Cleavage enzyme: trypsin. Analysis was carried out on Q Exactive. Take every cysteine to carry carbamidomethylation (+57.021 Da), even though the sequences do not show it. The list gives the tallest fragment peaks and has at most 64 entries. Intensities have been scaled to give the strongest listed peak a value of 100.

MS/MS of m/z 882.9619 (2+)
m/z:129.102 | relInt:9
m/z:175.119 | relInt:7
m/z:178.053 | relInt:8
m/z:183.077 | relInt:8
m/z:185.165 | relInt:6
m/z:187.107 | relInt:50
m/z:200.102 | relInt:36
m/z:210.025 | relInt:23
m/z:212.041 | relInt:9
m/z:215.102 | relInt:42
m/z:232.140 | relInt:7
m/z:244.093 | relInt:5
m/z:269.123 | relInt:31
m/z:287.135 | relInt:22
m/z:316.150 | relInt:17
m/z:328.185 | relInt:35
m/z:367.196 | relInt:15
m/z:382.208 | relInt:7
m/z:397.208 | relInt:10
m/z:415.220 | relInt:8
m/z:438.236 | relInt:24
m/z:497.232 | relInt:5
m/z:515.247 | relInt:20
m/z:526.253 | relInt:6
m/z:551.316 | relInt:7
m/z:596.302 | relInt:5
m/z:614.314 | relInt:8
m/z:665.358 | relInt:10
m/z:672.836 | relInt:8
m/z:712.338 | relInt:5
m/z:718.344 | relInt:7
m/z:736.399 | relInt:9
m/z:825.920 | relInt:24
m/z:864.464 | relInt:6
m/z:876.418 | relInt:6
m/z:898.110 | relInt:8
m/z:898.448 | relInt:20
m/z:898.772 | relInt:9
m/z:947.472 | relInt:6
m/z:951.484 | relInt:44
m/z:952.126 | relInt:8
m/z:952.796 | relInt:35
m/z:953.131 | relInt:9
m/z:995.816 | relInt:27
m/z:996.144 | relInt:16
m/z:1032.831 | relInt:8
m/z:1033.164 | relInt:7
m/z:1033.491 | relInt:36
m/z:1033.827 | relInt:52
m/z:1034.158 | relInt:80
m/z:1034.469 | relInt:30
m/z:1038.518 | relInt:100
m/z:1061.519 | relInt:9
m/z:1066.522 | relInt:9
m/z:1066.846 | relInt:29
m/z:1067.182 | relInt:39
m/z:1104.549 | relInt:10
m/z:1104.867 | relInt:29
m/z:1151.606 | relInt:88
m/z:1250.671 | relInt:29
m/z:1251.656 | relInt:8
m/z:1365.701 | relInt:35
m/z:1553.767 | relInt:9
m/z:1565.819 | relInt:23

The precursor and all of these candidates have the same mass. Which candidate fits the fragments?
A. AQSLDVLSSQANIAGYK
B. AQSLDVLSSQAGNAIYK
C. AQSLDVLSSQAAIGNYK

A
Looking at matched b and y ions, we get 16 for A, 13 for B and 13 for C.

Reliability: 0.99
Interpreted peaks:
- 129.102: y(1)-H2O
- 183.077: b(2)-NH3
- 187.107: internal-DV-CO
- 200.102: b(2)
- 215.102: internal-DV
- 269.123: b(3)-H2O
- 287.135: b(3)
- 316.150: internal-SLD
- 328.185: internal-LDV
- 367.196: y(3)
- 382.208: b(4)-H2O
- 415.220: internal-SLDV
- 438.236: y(4)
- 497.232: b(5)-H2O
- 515.247: b(5)
- 551.316: y(5)
- 596.302: b(6)-H2O
- 614.314: b(6)
- 665.358: y(6)
- 736.399: y(7)
- 864.464: y(8)
- 951.484: y(9)
- 1038.518: y(10)
- 1151.606: y(11)
- 1250.671: y(12)
- 1365.701: y(13)
- 1565.819: y(15)